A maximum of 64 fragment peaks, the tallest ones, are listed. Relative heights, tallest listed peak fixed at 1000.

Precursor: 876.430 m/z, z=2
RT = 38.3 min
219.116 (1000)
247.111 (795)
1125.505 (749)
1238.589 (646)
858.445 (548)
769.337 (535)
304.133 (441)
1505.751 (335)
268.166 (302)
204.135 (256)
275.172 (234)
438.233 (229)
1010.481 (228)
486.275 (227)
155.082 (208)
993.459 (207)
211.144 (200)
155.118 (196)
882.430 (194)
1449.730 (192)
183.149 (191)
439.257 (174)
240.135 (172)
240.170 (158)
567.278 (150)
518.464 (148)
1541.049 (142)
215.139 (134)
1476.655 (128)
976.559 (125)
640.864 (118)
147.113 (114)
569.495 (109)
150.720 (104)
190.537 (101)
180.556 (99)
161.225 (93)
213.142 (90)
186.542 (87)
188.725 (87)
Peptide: M[+15.9949]VGPIIDQLSDEYAGK [near certain]
Modifications: oxidation on M1
Chemical formula: C76H122N18O27S
Share of listed intensity explained: 70%
Backbone bonds with an ion: 11 of 15
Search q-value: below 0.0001
Protein match: Thioredoxin (Fjoh_1343, A5FK98)
Observed mass: 1750.845 Da
Residues whose order the peaks leave open: M1-V2, P4-I5, Q8-L9, S10-D11
Peak labels: 147.113 y1, 204.135 y2, 275.172 y3, 438.233 y4, 567.278 y5, 769.337 y7, 1010.481 y9, 1125.505 y10, 1238.589 y11, 1505.751 y14, 247.111 b2, 304.133 b3, 993.459 y9-NH3, 240.135 b3-CH4SO, 219.116 a2, 155.082 int. GP, 183.149 int. PI-CO, 211.144 int. PI, 268.166 int. GPI, 439.257 int. PIID

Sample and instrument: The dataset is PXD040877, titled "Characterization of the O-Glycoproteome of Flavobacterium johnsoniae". In terms of species, the sample is from Flavobacterium johnsoniae UW101. Enzyme used for proteolysis: trypsin. Recorded on Orbitrap Fusion Lumos.